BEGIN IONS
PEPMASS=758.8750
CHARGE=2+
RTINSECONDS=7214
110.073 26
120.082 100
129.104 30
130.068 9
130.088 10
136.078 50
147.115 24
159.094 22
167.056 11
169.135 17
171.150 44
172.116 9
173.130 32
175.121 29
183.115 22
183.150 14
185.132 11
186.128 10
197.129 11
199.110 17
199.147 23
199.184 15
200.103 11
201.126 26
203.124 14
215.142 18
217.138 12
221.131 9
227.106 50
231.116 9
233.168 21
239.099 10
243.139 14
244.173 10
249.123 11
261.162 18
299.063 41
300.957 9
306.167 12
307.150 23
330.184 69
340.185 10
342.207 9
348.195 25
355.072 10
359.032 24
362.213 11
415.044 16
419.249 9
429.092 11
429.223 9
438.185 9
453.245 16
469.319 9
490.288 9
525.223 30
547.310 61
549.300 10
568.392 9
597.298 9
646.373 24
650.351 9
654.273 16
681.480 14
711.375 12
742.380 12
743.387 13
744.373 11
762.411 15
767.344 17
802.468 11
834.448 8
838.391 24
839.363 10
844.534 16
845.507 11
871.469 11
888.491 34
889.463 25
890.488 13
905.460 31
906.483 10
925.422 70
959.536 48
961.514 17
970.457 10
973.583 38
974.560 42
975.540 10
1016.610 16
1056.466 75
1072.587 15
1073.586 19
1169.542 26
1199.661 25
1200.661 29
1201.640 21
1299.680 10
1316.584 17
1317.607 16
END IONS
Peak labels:
147.115 y1
307.150 y2
438.185 y3
525.223 y4
654.273 y5
767.344 y6
838.391 y7
925.422 y8
1056.466 y9
1169.542 y10
201.126 b2
348.195 b3
129.104 y1-H2O
130.088 y1-NH3
183.115 b2-H2O
330.184 b3-H2O
173.130 a2
362.213 TFL internal
120.082 imm. F
Likeliest peptide: VTFLMSALESMC[Carbamidomethyl]K, 0.99
Molecular formula: C65H109N15O20S3
Theoretical neutral mass: 1515.7135 Da
Precursor error: +14.4 ppm
Intensity explained: 31%
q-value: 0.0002
Measured neutral mass: 1515.735 Da
Termini: one end was not made by the enzyme
Stretches of unproven order: V1-T2

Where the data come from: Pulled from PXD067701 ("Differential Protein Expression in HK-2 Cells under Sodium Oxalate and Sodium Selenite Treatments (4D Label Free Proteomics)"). Sampled organism(s): Homo sapiens. The sample: strain: HK-2; material: cells; treatment: sodium oxalate. Protease used: trypsin. MS/MS on Q Exactive, fragmentation by HCD.